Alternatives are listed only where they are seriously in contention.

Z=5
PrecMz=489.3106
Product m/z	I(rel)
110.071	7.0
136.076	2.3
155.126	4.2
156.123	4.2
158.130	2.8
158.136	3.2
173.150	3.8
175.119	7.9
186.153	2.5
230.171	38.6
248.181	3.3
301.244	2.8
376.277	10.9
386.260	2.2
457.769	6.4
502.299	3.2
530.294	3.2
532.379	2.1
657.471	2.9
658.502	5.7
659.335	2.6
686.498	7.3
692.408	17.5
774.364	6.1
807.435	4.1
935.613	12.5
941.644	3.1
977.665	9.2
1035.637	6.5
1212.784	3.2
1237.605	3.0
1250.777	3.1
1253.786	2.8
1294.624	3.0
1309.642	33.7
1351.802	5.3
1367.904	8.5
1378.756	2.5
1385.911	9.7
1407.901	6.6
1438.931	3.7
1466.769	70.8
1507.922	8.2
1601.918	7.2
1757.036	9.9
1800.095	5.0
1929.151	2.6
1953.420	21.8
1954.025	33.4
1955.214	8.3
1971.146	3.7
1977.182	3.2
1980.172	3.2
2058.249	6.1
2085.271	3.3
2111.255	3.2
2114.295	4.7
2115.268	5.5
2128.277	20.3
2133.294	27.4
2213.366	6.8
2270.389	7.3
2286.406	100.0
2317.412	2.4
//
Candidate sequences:
- [TMT6plex]-VK[TMT6plex]PHDK[TMT6plex]DAK[TMT6plex]MK[TMT6plex] (confidence 0.90)
Molecular formula: C96[13C]20H197N22[15N]5O26S
Monoisotopic mass: 2441.5167 Da
Cleavages seen: 5 of 10
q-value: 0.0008
From protein: Serine/threonine-protein phosphatase 5 (PPP5C, P53041)
Protein positions: 125-135
Organism: Homo sapiens
Order taken from the database: P3-D5, K6-D7, A8-M10
Peak labels: 230.171 (intact tag); 935.613 (y4); 376.277 (y1); 1757.036 (y9); 1507.922 (b7); 686.498 (b2); 110.071 (H immonium); 1407.901 (y6); 1035.637 (b5); 658.502 (a2); 2114.295 (y10); 301.244 (a1)

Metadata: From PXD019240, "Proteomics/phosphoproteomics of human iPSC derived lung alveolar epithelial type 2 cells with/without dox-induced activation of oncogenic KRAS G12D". Sampled organism(s): Homo sapiens. Sample details: strain: iPSC line with NKX2-1 GFP and SFTPC tdTomato reporters; material: iPSC-derived alveolar epithelial type 2 cells; genotype: doxycycline-inducible KRAS G12D in AAVS1; extract: whole proteome; tmt mix: doxycycline vs vehicle. For digestion, trypsin was used. Data acquired on Q Exactive HF-X. Charge deconvolution was applied to those fragments whose charge was readable.